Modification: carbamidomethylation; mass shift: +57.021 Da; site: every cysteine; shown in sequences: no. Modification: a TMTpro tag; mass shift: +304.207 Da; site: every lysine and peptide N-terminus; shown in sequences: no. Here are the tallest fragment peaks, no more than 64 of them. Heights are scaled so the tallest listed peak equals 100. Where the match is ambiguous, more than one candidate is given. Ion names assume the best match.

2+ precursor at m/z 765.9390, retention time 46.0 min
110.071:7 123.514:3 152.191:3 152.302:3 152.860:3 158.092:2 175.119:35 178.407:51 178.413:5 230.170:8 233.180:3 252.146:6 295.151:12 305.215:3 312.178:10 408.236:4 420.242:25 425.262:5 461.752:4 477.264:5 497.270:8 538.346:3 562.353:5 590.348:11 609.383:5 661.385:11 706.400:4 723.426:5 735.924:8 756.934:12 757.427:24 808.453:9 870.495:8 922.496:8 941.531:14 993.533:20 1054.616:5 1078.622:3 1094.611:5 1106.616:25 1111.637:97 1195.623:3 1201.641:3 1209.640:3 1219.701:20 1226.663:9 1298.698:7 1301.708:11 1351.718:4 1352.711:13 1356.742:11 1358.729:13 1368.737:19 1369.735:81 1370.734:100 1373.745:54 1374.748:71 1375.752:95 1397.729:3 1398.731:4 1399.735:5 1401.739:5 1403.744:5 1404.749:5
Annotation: {"175.119": "y1", "312.178": "y2", "425.262": "y3", "538.346": "y4", "609.383": "y5", "723.426": "y6", "870.495": "y7", "941.531": "y8", "1054.616": "y9", "1111.637": "y10", "420.242": "b1", "477.264": "b2", "590.348": "b3", "661.385": "b4", "808.453": "b5", "922.496": "b6", "993.533": "b7", "1106.616": "b8", "1219.701": "b9", "158.092": "y1-NH3", "295.151": "y2-NH3", "408.236": "y3-NH3", "706.400": "y6-NH3", "1094.611": "y10-NH3", "562.353": "a3", "1078.622": "a8", "756.934": "precursor-H2O++", "757.427": "precursor-NH3++", "110.071": "imm H", "305.215": "whole tag"}
Best candidate: DGLAFNALIHR (near certain)
Modified residues: only the fixed ones
Formula: C63[13C]7H112N18[15N]2O18
Error: -0.3 ppm
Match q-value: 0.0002
Order not fixed by the main ion series: none

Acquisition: The sample was prepared from Homo sapiens. The peptides come from proteins digested with trypsin. Fragmentation was carried out by HCD, with Orbitrap Fusion Lumos as the instrument.